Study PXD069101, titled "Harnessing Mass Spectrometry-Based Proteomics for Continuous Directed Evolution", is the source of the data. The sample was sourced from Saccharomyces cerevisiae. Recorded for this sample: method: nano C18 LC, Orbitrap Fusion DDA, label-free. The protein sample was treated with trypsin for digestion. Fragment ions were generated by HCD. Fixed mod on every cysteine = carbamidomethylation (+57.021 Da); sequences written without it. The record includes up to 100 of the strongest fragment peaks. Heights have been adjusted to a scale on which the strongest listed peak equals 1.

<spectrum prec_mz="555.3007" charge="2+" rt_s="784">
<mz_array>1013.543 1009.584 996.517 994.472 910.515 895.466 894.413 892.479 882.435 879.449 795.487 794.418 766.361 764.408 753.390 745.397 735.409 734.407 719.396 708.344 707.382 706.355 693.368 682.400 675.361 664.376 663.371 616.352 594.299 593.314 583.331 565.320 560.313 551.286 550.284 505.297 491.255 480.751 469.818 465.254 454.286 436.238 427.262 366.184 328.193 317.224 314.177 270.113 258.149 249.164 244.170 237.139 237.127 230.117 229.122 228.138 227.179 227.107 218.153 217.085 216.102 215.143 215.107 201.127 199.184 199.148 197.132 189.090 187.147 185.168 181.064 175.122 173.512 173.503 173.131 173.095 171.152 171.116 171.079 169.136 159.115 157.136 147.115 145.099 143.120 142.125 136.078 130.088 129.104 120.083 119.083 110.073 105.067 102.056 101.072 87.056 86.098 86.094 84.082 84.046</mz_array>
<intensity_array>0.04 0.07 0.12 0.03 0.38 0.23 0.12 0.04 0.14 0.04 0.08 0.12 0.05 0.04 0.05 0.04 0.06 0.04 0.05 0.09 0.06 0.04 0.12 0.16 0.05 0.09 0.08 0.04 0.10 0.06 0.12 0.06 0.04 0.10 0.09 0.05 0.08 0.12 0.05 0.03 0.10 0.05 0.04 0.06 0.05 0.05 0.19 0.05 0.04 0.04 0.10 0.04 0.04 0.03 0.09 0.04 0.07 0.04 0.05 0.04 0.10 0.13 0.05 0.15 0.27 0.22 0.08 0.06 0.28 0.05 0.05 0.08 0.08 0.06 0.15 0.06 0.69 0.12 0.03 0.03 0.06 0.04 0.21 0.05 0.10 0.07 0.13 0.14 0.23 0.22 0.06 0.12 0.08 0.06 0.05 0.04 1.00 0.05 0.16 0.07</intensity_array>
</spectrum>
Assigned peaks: E-H2O immonium at 84.046; K-NH3 immonium at 84.082; L/I immonium at 86.098; N immonium at 87.056; E immonium at 102.056; F immonium at 120.083; y1-H2O at 129.104; y1-NH3 at 130.088; y1 at 147.115; a2 at 187.147; b2-H2O at 197.132; b2 at 215.143; y3 at 317.224; y5 at 560.313; y6 at 707.382; y7 at 794.418; y8 at 895.466; y9 at 996.517
Putative peptide: ITTSFNEAVK (0.98)
Monoisotopic mass: 1108.5764 Da
Precursor error: +9.4 ppm
Share of listed intensity explained: 32%
Bonds covered: 7 of 9
Organism: Saccharomyces cerevisiae
Order not fixed by the main ion series: N6-E7, A8-V9